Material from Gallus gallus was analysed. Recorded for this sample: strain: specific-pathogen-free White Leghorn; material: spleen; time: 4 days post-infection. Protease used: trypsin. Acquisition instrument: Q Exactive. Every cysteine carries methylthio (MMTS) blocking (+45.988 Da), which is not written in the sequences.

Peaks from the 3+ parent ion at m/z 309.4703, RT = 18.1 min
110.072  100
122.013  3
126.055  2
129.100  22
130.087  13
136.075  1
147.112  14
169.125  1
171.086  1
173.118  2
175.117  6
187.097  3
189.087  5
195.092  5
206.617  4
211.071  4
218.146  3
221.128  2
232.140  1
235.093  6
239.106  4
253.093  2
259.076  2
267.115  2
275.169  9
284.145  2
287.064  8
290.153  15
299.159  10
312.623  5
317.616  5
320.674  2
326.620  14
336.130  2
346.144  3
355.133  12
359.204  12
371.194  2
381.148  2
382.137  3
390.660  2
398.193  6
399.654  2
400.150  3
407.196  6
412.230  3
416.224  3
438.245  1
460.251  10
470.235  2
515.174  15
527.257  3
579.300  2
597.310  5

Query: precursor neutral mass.
Evaluating 3 × (m/z − 1.00728) gives 925.389 Da.

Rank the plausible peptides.
HCLDHGAK
Conf.: confident

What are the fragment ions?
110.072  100 [immonium H]
122.013  3 [?]
126.055  2 [?]
129.100  22 [?]
130.087  13 [y1-NH3]
136.075  1 [?]
147.112  14 [y1]
169.125  1 [?]
171.086  1 [?]
173.118  2 [?]
175.117  6 [?]
187.097  3 [?]
189.087  5 [?]
195.092  5 [?]
206.617  4 [y4++]
211.071  4 [?]
218.146  3 [y2]
221.128  2 [?]
232.140  1 [?]
235.093  6 [?]
239.106  4 [?]
253.093  2 [DH internal]
259.076  2 [?]
267.115  2 [?]
275.169  9 [y3]
284.145  2 [?]
287.064  8 [b2]
290.153  15 [?]
299.159  10 [?]
312.623  5 [?]
317.616  5 [b5-H2O++]
320.674  2 [y6++]
326.620  14 [b5++]
336.130  2 [?]
346.144  3 [?]
355.133  12 [b6++]
359.204  12 [?]
371.194  2 [?]
381.148  2 [?]
382.137  3 [b3-H2O]
390.660  2 [?]
398.193  6 [?]
399.654  2 [?]
400.150  3 [b3]
407.196  6 [?]
412.230  3 [y4]
416.224  3 [?]
438.245  1 [?]
460.251  10 [?]
470.235  2 [?]
515.174  15 [b4]
527.257  3 [y5]
579.300  2 [?]
597.310  5 [?]

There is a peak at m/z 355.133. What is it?
The signal at m/z 355.133 is annotated b6++: the first 6 residues (HCLDHG), charge 2+.

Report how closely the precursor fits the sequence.
The deviation from the calculated m/z of 309.4706 is -0.8 ppm.

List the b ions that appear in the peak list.
b2, b3, b4, b5 and b6.

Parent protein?
Phosphoglycerate kinase (PGK, P51903), residues 49 to 56 (other genes whose proteins hold it: 1).